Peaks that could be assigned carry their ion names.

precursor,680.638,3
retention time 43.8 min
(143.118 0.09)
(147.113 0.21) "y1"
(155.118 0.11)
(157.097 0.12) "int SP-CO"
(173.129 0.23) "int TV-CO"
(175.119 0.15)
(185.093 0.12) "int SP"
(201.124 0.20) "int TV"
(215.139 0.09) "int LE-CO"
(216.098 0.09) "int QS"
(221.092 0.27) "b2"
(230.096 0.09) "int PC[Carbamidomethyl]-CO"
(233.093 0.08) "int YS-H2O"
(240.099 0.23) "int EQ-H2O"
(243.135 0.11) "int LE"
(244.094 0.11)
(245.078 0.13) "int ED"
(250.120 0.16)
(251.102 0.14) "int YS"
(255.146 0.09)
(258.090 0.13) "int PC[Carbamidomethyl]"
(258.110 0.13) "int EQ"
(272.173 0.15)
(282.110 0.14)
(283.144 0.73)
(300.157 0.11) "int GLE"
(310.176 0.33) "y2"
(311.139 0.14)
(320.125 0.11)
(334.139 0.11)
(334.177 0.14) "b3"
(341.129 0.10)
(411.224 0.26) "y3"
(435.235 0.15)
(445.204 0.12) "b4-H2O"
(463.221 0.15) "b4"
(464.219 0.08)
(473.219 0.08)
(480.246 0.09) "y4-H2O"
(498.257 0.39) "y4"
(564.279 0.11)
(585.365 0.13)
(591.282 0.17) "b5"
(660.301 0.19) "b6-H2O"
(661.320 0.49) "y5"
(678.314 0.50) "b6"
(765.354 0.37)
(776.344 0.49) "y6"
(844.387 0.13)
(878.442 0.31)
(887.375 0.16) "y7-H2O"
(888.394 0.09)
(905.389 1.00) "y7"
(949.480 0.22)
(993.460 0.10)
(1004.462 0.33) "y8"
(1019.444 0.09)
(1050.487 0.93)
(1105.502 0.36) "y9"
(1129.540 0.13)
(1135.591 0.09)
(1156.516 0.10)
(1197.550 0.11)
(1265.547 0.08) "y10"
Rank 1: YGLEQSPC[Carbamidomethyl]TVEDYSTYK
Estimated confidence: 0.99
Mods: carbamidomethylation on C8 | Calculated monoisotopic mass: 2038.8830 Da | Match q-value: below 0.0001
Likely also present: YFGDLSNEYPR, charge 2, m/z 680.81; its peaks: 175.119 (y1); 272.173 (y2); 311.139 (b2); 435.235 (y3); 564.279 (y4); 765.354 (y6); 878.442 (y7); 993.460 (y8); 1050.487 (y9); 1197.550 (y10)

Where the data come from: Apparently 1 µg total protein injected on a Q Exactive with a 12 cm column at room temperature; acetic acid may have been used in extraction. Peptides were produced with trypsin as the protease. Which fragmentation method? HCD.